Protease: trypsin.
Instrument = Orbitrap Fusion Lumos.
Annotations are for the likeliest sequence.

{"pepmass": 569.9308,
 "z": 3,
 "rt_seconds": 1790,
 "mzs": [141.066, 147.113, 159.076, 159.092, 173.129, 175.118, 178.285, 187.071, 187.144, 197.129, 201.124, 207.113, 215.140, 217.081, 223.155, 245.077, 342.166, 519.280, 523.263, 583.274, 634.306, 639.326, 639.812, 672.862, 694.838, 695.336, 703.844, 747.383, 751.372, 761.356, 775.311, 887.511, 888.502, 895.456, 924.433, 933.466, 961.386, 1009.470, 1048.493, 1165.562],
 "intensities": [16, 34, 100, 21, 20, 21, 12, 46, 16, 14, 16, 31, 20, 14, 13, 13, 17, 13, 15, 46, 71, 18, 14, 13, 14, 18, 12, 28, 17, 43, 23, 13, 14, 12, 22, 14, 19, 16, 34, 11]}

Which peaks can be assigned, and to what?
159.076 a2; 634.306 y5; 187.071 b2; 761.356 y12^2; 1048.493 y8; 147.113 y1; 747.383 y6; 775.311 b7; 159.092 imm(W); 961.386 b8; 695.336 y11-NH3^2; 639.326 y10^2; 217.081 internal DE-CO; 933.466 y7; 694.838 y11-H2O^2; 245.077 internal DE; 519.280 y4; 703.844 y11^2

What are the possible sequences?
* DADETKN(deam)WIN(deam)EKDK: firm, 99%

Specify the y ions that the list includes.
y1, y4, y5, y6, y7, y8, y10, y11 and y12.

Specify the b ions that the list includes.
b2, b7 and b8.

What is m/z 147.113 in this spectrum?
What appears at m/z 147.113 is y1, namely the last residue (K), charge 1+.